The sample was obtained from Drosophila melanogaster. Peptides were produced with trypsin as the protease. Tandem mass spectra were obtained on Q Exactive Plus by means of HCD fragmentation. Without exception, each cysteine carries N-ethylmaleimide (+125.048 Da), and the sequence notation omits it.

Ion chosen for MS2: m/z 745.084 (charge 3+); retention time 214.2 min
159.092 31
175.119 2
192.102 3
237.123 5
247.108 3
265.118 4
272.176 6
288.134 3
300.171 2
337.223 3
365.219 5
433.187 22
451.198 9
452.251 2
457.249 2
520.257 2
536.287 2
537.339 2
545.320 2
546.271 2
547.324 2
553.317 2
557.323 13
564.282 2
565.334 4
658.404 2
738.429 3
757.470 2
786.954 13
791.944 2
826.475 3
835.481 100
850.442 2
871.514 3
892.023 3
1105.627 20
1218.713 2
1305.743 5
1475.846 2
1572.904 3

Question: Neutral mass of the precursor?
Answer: (m/z − 1.00728) × 3 = 2232.230 Da.

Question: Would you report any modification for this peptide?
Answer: No reportable modification.

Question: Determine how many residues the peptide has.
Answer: 19 residues in total.

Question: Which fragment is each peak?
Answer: 175.119 [y1], 545.320 [y4], 658.404 [y5], 757.470 [y6], 871.514 [y7], 1105.627 [y9], 553.317 [y9^2], 1218.713 [y10], 1305.743 [y11], 1475.846 [y13], 738.429 [y13^2], 1572.904 [y14], 786.954 [y14^2], 835.481 [y15^2], 892.023 [y16^2], 265.118 [b2], 451.198 [b3], 564.282 [b4], 826.475 [y15-18^2], 247.108 [b2-18], 433.187 [b3-18], 546.271 [b4-18], 237.123 [a2], 536.287 [a4], 272.176 [internal WL-28], 288.134 [internal TW], 300.171 [internal WL], 365.219 [internal LPPG], 452.251 [internal PPGIS], 565.334 [internal PPGISL], 159.092 [imm(W)]

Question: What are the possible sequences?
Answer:
  YTWLPPGISLPHNVLALWR, 99%

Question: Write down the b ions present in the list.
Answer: b2, b3 and b4.

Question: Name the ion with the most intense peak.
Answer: For m/z 835.481, the assignment is y15^2: the last 15 residues (PPGISLPHNVLALWR), charge 2+.

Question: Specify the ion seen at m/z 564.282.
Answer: The peak at m/z 564.282 belongs to b4, i.e. the first 4 residues (YTWL), charge 1+.

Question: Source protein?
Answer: Endoribonuclease Dcr-2 (Dcr-2, A1ZAW0), residues 1275 to 1293; it is shared, with other genes numbering 1.